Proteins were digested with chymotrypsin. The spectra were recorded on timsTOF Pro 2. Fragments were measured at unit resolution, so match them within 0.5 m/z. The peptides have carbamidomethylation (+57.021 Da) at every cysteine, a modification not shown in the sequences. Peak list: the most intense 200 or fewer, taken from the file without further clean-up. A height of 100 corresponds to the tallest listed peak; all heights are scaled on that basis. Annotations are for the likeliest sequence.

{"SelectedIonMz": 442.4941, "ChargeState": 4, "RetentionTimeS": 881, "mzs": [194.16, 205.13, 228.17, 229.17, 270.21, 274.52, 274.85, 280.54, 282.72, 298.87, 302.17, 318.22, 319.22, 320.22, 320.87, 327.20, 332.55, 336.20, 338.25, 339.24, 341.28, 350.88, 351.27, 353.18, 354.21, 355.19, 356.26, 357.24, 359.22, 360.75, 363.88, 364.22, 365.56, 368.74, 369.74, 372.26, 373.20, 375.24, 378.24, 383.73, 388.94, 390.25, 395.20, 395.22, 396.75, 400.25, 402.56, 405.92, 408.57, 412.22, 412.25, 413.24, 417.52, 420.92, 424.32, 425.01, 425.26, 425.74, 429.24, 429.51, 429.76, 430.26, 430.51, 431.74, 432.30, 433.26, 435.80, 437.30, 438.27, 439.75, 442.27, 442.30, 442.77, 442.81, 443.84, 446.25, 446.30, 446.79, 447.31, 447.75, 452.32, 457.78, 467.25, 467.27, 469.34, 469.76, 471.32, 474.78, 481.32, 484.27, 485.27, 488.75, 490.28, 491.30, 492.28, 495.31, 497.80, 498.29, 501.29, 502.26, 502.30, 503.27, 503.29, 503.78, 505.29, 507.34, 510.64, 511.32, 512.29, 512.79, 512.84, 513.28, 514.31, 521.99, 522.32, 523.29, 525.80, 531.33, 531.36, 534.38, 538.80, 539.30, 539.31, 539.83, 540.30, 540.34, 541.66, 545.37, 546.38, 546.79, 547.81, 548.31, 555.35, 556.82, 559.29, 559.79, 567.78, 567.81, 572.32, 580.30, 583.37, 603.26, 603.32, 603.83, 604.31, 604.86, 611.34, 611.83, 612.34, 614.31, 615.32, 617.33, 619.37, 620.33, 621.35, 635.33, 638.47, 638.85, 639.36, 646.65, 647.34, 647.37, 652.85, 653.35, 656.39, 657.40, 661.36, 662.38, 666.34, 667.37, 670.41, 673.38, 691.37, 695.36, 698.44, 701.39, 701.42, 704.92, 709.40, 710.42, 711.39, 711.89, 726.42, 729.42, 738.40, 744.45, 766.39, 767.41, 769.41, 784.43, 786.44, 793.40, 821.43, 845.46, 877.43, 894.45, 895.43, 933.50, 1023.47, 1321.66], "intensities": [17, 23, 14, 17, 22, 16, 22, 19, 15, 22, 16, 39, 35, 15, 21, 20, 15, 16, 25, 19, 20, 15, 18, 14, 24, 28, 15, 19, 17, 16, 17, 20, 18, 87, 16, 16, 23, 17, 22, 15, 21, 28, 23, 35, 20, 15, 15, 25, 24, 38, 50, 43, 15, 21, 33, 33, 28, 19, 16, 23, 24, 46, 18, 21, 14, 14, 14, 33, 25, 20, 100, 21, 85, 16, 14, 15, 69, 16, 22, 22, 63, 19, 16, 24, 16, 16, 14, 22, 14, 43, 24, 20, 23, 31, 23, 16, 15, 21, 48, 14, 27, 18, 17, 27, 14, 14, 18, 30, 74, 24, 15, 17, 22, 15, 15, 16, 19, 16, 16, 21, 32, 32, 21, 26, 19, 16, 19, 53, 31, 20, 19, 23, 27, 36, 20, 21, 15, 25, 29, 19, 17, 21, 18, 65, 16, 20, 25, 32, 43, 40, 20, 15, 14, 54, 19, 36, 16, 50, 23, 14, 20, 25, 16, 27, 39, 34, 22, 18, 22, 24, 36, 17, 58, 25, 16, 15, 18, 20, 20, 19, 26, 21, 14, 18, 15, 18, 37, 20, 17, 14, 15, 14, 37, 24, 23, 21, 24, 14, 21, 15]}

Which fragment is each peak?
y1 +W	205.13
y2 +I	318.22
y3 +K	446.30
y4 +V	545.37
y5 +Q	673.38
y6 +A	744.45
y9(2+) +HGE	534.38
y14(2+)	784.43
b4	430.26
b5 +A	501.29
b6 +A	572.32
b9 +KHG	894.45
b9(2+)	447.75
b10 +E	1023.47
b10(2+)	512.29
b12(2+) +AQ	611.83
b13 +V	1321.66
b13(2+)	661.36
y6-18	726.42
b4-18	412.25
b14(3+) or b5-17	484.27
b5 13C	502.26

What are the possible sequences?
1. KAETAAKHGEAQVKIW | 99%

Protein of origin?
Probable phosphoglycerate mutase 4 (PGAM4, Q8N0Y7), residues 100 to 115 (not unique: other genes encoding it, 1).